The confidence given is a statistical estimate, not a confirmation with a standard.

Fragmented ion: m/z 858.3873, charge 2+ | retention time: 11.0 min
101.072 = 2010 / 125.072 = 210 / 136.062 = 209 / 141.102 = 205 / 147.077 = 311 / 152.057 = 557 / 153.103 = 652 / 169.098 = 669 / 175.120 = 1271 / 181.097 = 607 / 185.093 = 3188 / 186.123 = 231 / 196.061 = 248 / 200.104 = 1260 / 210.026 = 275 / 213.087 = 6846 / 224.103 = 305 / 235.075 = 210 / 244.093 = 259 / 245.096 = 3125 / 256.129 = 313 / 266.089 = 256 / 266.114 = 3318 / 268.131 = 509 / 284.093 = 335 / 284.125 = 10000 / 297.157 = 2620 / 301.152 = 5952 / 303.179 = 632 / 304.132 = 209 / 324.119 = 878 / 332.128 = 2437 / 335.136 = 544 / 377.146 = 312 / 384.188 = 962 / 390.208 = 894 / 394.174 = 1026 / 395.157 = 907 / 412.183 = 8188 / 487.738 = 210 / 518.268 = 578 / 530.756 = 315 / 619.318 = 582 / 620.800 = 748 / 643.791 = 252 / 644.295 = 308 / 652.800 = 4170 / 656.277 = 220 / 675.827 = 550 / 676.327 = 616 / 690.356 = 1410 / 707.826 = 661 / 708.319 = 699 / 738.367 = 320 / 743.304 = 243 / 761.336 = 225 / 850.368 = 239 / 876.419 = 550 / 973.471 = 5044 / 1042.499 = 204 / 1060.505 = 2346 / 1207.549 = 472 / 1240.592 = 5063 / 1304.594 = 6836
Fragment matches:
- immonium Q, 101.072
- int PA-CO, 141.102
- int PA, 169.098
- y1+, 175.120
- a2+, 185.093
- int AQ, 200.104
- b2+, 213.087
- int M(+15.99)S, 235.075
- int PM(+15.99), 245.096
- a3+, 256.129
- b3-H2O+, 266.114
- b3+, 284.125
- int PAQ, 297.157
- int ATQ, 301.152
- y3+, 303.179
- int PM(+15.99)S, 332.128
- a4+, 384.188
- y4+, 390.208
- b4-H2O+, 394.174
- b4-NH3+, 395.157
- b4+, 412.183
- y5+, 518.268
- y11++, 530.756
- y6+, 619.318
- y13-CH4SO++, 620.800
- y13-H2O++, 643.791
- y13-H2O++ isotope, 644.295
- y13++, 652.800
- b6+, 656.277
- y7+, 690.356
- y14-H2O++, 707.826
- y14-NH3++, 708.319
- b7+, 743.304
- y9+, 876.419
- y10+, 973.471
- y11-H2O+, 1042.499
- y11+, 1060.505
- y12+, 1207.549
- y13-CH4SO+, 1240.592
- y13+, 1304.594
Peptide: DPAQPM(+15.99)SPGEATQSGAR
Certainty: 0.99
Formula: C68H110N22O28S; Precursor error: +1.2 ppm; Precursor neutral mass: 1714.760 Da

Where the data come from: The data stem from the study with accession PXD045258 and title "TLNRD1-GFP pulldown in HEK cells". Sample species: Homo sapiens. Conditions of this sample: strain: HEK293T; material: cell lysate; genotype: transient expression of GFP-TLNRD1; treatment: GFP-TLNRD1 bait; medium: DMEM with 10% fetal bovine serum; extract: GFP-Trap pulldown. The peptides come from proteins digested with trypsin. Which instrument and fragmentation? Orbitrap Fusion Lumos and HCD.